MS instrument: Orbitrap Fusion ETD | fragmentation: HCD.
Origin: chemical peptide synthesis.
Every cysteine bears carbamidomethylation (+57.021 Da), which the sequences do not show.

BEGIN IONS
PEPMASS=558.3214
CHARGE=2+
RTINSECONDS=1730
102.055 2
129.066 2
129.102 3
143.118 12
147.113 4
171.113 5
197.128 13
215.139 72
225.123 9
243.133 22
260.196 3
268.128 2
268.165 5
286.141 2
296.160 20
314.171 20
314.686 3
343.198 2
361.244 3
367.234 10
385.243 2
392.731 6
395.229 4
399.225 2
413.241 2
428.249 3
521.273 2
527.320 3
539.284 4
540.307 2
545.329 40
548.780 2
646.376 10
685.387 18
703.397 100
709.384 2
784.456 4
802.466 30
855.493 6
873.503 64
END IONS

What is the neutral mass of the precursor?
M = (m/z − 1.00728) × 2 = 1114.628 Da.

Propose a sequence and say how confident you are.
EIAVGTPSTLK
P(correct): 99%

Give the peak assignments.
y1 (147.11), y2 (260.20), y3 (361.24), y5 (545.33), y6 (646.38), y7 (703.40), y8 (802.47), y9 (873.50), b2 (243.13), b3 (314.17), b4 (413.24), y1-H2O (129.10), y5-H2O (527.32), y6-H2O(2+) (314.69), y7-H2O (685.39), y7-H2O(2+) (343.20), y8-H2O (784.46), y8-H2O(2+) (392.73), y9-H2O (855.49), y9-H2O(2+) (428.25), b2-H2O (225.12), b3-H2O (296.16), b4-H2O (395.23), a1 (102.06), a2 (215.14), a4 (385.24), internal AV-CO (143.12), internal AV (171.11), internal TPS-H2O (268.13), internal TPS (286.14), internal PSTL (399.23)

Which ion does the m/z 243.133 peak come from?
At m/z 243.133 the ion is b2, which denotes the first 2 residues (EI), charge 1+.

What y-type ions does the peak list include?
y1, y2, y3, y5, y6, y7, y8 and y9.

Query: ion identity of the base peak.
m/z 703.397 corresponds to y7, i.e. the last 7 residues (GTPSTLK), charge 1+.